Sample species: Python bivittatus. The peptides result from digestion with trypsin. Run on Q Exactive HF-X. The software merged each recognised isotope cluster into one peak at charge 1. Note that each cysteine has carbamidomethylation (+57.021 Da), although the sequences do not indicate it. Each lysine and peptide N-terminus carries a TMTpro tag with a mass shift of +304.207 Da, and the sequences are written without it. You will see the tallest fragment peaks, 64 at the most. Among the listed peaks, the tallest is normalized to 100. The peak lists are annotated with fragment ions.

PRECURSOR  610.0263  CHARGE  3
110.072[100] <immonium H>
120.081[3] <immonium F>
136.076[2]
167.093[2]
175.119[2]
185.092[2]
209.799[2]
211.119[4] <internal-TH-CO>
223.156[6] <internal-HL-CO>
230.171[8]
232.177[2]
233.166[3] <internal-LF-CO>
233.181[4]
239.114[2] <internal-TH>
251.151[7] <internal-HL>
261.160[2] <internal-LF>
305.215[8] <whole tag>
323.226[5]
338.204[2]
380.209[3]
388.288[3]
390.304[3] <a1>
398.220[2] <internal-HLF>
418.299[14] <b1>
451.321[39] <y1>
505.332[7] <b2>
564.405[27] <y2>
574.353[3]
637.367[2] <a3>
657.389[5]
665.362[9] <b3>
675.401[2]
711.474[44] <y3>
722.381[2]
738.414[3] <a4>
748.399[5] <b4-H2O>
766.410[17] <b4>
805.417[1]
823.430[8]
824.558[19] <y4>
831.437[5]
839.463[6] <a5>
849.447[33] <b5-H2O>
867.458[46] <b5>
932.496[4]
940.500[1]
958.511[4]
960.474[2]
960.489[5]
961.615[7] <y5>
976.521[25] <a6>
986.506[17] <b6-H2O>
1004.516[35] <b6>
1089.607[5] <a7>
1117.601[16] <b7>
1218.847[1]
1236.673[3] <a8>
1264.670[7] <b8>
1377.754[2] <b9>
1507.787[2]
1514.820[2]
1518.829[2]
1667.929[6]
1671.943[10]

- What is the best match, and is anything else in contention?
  {"ISCTTHLFIK": "99%"}

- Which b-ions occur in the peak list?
  b1, b2, b3, b4, b5, b6, b7, b8 and b9.